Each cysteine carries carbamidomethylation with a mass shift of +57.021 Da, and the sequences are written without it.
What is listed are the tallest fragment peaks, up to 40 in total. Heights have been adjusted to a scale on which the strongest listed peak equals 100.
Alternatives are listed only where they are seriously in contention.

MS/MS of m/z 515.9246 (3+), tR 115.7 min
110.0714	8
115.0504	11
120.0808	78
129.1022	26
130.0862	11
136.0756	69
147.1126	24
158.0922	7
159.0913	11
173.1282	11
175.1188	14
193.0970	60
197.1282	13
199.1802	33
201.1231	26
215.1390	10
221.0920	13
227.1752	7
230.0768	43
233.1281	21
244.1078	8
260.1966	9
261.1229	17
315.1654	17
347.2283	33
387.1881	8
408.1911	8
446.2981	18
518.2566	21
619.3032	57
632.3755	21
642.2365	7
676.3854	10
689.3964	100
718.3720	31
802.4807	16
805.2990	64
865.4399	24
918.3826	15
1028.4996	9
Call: GYLSPYFVTNQEK
Match confidence: 0.99
PTMs: none
Elemental formula: C72H104N16O22
Precursor error: +0.6 ppm
Bond coverage: 7 of 12
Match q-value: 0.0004
Residues the ladder does not order: G1-Y2, L3-P5, N10-E12
Interpreted peaks: imm. F = 120.0808 | y1-H2O = 129.1022 | y1-NH3 = 130.0862 | imm. Y = 136.0756 | y1 = 147.1126 | int. LS-CO = 173.1282 | a2 = 193.0970 | int. LS = 201.1231 | b2 = 221.0920 | int. PY-CO = 233.1281 | int. PY = 261.1229 | int. VTN = 315.1654 | y3-NH3 = 387.1881 | int. PYF = 408.1911 | b5 = 518.2566 | y5 = 619.3032 | y6 = 718.3720 | y7 = 865.4399 | b9 = 1028.4996

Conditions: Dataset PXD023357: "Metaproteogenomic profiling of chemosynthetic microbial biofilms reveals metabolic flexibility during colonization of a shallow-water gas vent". Experimental condition: organism: microbial mat metagenome (Epsilon- and Gammaproteobacteria); material: filamentous microbial biofilm; setting: shallow-water marine gas vent, about 3 m depth; extract: total protein, Laemmli buffer and urea, in-gel trypsin digest; method: label-free nanoLC-MS/MS, C18, Q Exactive HF, data-dependent acquisition. Proteolytic enzyme: trypsin.